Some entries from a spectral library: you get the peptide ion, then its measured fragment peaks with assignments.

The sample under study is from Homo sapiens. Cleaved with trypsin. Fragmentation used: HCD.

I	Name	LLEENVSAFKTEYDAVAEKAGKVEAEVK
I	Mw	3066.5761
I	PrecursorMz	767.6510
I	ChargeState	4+
"mz","int","Ion"
"120.081","11","immonium F"
"129.102","61","y1-H2O"
"130.086","10","y1-NH3"
"136.076","13","immonium Y"
"147.112","18","y1"
"187.144","8",""
"199.180","100","a2"
"200.103","14",""
"201.087","9","int AE"
"215.139","14","int LE-CO"
"227.102","9",""
"227.175","32","b2"
"229.155","11","y2-NH3"
"231.098","10","int TE"
"240.134","11",""
"241.082","10","int EE-H2O"
"243.134","9","int LE"
"244.094","10","int EN"
"246.181","31","y2"
"259.093","10","int EE"
"276.171","13","int FK"
"355.125","16","int EEN-H2O"
"356.146","11",""
"373.136","10","int EEN"
"426.200","12",""
"446.261","15","y4"
"493.282","9",""
"529.814","11","y10++"
"557.296","9","y5-H2O"
"613.329","15",""
"629.855","17","y12++"
"631.341","10",""
"661.363","8",""
"670.367","21",""
"695.340","22",""
"705.388","8",""
"705.896","10","y14-H2O++"
"706.393","15","y14-NH3++"
"714.902","9","y14++"
"769.410","18",""
"819.459","8",""
"852.486","9",""
"854.970","10",""
"859.490","17","y8"
"871.512","9",""
"905.134","9",""
"930.526","29","y9"
"942.480","12",""
"947.815","16","y26+++"
"954.481","25",""
"968.999","21","y18++"
"985.841","18",""
"1011.537","10",""
"1033.053","14","y19++"
"1058.618","9","y10"
"1062.054","11",""
"1063.039","11",""
"1065.573","9",""
"1097.073","13",""
"1106.586","13","y20++"
"1177.112","13","y22-NH3++"
"1185.619","13","y22++"
"1187.662","8","y11"
"1258.711","14","y12"
Estimated probability: 99%

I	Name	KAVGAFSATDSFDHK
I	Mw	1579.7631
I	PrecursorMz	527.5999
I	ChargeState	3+
"mz","int","Ion"
"110.072","15","immonium H"
"120.082","65","immonium F"
"129.103","53","y1-H2O"
"143.119","14",""
"145.098","5",""
"147.113","7","y1"
"155.119","5",""
"156.078","6",""
"189.089","11","int TD-CO"
"217.083","10","int TD"
"228.135","14","int AVG"
"230.014","6",""
"253.095","6","int DH"
"266.163","27","y2-H2O"
"275.010","14",""
"276.137","5","int GAF"
"284.174","70","y2"
"299.174","5","int AVGA"
"308.186","12",""
"317.155","18","y5++"
"322.184","24","b7-H2O++"
"331.190","5","b7++"
"343.705","7",""
"347.209","5",""
"358.007","6",""
"374.668","17","y6++"
"399.204","6","y3"
"416.189","23","y7-H2O++"
"417.234","5","b9++"
"425.192","34","y7++"
"427.269","52","b5"
"460.715","5","y8++"
"504.724","5",""
"505.214","6",""
"521.927","14","prec-NH3+++"
"546.272","16","y4"
"556.325","6","b6-H2O"
"574.340","48","b6"
"602.224","5",""
"610.324","6",""
"615.294","7","y5-H2O"
"632.791","12","y12-H2O++"
"633.301","50","y5"
"643.361","45","b7-H2O"
"661.373","44","b7"
"674.350","6",""
"683.354","15",""
"703.274","6",""
"704.406","5",""
"714.399","7","b8-H2O"
"717.833","5","b14++"
"718.345","5",""
"730.320","19","y6-H2O"
"731.307","6","y6-NH3"
"732.410","44","b8"
"748.331","100","y6"
"831.372","19","y7-H2O"
"849.380","62","y7"
"867.413","6",""
"902.409","11","y8-H2O"
"920.418","14","y8"
"989.437","11","y9-H2O"
"1007.452","14","y9"
"1154.520","5","y10"
Estimated probability: 99%

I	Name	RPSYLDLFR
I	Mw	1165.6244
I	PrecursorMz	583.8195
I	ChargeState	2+
"mz","int","Ion"
"101.071","7",""
"102.056","16",""
"110.072","36",""
"112.087","22","immonium R-NH3"
"115.087","9",""
"116.071","8",""
"120.081","67","immonium F"
"129.103","16",""
"130.087","5",""
"136.076","16","immonium Y"
"140.082","6",""
"147.113","6",""
"157.109","33","y1-H2O"
"157.133","6",""
"158.093","21","y1-NH3"
"159.092","8",""
"175.119","86","y1"
"183.113","7",""
"190.098","12",""
"197.129","11",""
"201.123","9",""
"209.140","14",""
"215.139","11",""
"221.324","13",""
"223.156","5",""
"233.165","6",""
"235.118","6",""
"237.135","19","b2-NH3"
"243.134","7",""
"305.161","15","y2-NH3"
"409.220","10",""
"418.247","4","y3-NH3"
"435.272","82","y3"
"503.257","7",""
"505.769","6","y8++"
"538.261","12",""
"546.270","10",""
"554.297","14",""
"566.303","7",""
"574.815","20","prec-H2O++"
"575.308","80","prec-NH3++"
"616.341","6",""
"653.286","10",""
"659.350","9",""
"660.381","12",""
"693.333","12",""
"714.360","6","b6-H2O"
"715.343","32","b6-NH3"
"732.368","100","b6"
"740.322","19",""
"744.396","6",""
"806.415","16",""
"826.445","9","y6"
"845.456","23","b7"
"873.443","6",""
"877.454","11",""
"913.478","19","y7"
"947.499","7",""
"964.535","16",""
"992.520","14","b8"
"1010.532","56","y8"
"1071.512","7",""
"1107.595","11",""
"1108.585","6",""
Estimated probability: 99%

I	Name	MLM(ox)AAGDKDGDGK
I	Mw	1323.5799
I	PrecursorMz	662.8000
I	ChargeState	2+
"mz","int","Ion"
"125.186","5",""
"129.103","7","y1-H2O"
"136.070","4",""
"137.913","6",""
"138.024","5",""
"148.234","6",""
"169.135","11",""
"172.116","6",""
"204.136","60","y2"
"207.026","55",""
"217.138","68","a2"
"232.004","6",""
"233.133","61","int LM(ox)-CO"
"245.134","17","b2"
"256.003","7",""
"257.065","12",""
"261.128","44","int LM(ox)"
"262.986","8",""
"273.032","12",""
"274.016","13",""
"275.013","8",""
"279.049","7",""
"284.011","19",""
"292.004","10",""
"313.027","87",""
"315.042","19",""
"328.174","14","b3-CH4SO"
"376.186","32","y4"
"392.171","57","b3"
"424.207","8",""
"431.698","12","y9++"
"463.211","12","b4"
"470.241","8",""
"471.993","15",""
"496.996","36",""
"508.739","16","y11-CH4SO++"
"532.744","11",""
"540.740","35","y11++"
"577.854","10",""
"596.157","8",""
"597.279","30","y12++"
"619.307","19","y6"
"630.801","82","prec-CH4SO++"
"741.693","12",""
"773.352","11","y8-H2O"
"791.364","74","y8"
"844.385","12","y9-H2O"
"862.396","86","y9"
"915.413","13","y10-H2O"
"933.432","100","y10"
"1064.485","37",""
"1080.459","16","y11"
"1105.766","13",""
"1121.474","15","b11"
Estimated probability: 85%
Also possible: M(ox)LMAAGDKDGDGK - 15%

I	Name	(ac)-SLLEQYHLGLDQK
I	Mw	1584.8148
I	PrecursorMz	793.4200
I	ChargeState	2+
"mz","int","Ion"
"110.072","17","immonium H"
"120.082","14",""
"129.066","10",""
"129.103","37","y1-H2O"
"130.087","15","y1-NH3"
"136.076","26","immonium Y"
"147.113","15","y1"
"169.134","24",""
"173.130","19",""
"175.120","7",""
"197.130","100",""
"201.125","7",""
"215.140","76","a2"
"222.125","7",""
"225.124","97","b2-H2O"
"239.152","19",""
"240.135","14",""
"243.135","62","b2"
"244.094","8","int DQ"
"251.152","12","int HL"
"257.162","37","y2-H2O"
"258.146","73","y2-NH3"
"275.172","35","y2"
"301.131","10","int YH"
"338.209","34","b3-H2O"
"371.195","10","int LEQ"
"390.200","20","y3"
"429.191","7","int QYH"
"467.254","20","b4-H2O"
"525.251","7",""
"536.285","25",""
"540.221","9",""
"560.307","55","y5"
"595.315","12","b5-H2O"
"643.325","7",""
"671.316","15",""
"673.391","43","y6"
"699.351","15",""
"714.400","13",""
"758.375","13","b6-H2O"
"776.388","11","b6"
"784.404","17","prec-H2O++"
"809.396","7",""
"810.458","44","y7"
"827.412","11",""
"867.442","7",""
"895.439","16","b7-H2O"
"913.440","13","b7"
"938.436","15",""
"955.495","10","y8-H2O"
"956.456","17",""
"973.517","35","y8"
"1008.520","8","b8-H2O"
"1065.541","8","b9-H2O"
"1069.546","15",""
"1070.536","8",""
"1083.559","10","b9"
"1084.550","26","y9-NH3"
"1101.583","9","y9"
"1212.607","11","y10-H2O"
"1230.614","20","y10"
"1293.661","13","b11-H2O"
"1311.665","11","b11"
"1343.702","28","y11"
Estimated probability: 99%